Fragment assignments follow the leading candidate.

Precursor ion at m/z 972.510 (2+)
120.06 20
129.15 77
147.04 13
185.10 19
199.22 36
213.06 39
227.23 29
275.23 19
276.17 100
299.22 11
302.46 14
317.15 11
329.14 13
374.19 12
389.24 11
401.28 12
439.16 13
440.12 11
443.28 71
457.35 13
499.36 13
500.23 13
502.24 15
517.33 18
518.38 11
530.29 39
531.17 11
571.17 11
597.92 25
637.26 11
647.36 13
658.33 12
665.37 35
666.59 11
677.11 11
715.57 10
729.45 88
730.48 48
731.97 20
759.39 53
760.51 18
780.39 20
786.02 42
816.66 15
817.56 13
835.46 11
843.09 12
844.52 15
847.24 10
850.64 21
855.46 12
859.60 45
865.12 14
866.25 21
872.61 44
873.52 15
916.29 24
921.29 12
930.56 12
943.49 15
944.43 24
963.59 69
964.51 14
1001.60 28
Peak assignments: 147.04 -> y1 +K | 275.23 -> y3 +GA | 443.28 -> y5 +PA | 530.29 -> y6 +S | 658.33 -> y7 +Q | 759.39 -> y8 +T | 872.61 -> y9 +L | 1001.60 -> y10 +E | 786.02 -> y14^2 | 859.60 -> y15^2 +F | 227.23 -> b2 +LL | 374.19 -> b3 +F | 502.24 -> b4 +K | 665.37 -> b5 +Y | 780.39 -> b6 +D | 943.49 -> b7 +Y | 129.15 -> y1-H2O | 647.36 -> b5-H2O | 199.22 -> a2 | 963.59 -> p-H2O^2 | 120.06 -> imm F | 531.17 -> y6 13C | 760.51 -> y8 13C | 873.52 -> y9 13C
Peptide candidates:
- LLFKYDYELTQSPAGAK: very strong
PTMs: none | Formula: C91H138N20O27 | Intensity explained: 49% | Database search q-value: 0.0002 | Source protein: Catalase-peroxidase (katG, A0ABU5LLH5) | Precursor neutral mass: 1943.005 Da | Order taken from the database: P13-A14, G15-A16

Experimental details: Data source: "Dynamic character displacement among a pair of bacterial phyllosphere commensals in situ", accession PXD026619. Species listed for the study: Rhizobium sp. Leaf68 and Sphingomonas sp. Leaf257. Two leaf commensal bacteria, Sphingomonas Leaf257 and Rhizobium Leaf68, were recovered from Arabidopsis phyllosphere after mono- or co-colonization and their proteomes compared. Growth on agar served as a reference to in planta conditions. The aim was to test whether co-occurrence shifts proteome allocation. The peptides come from proteins digested with trypsin. The instrument was Orbitrap Fusion, and the fragmentation method was HCD. Fragment tolerance: 0.5 m/z.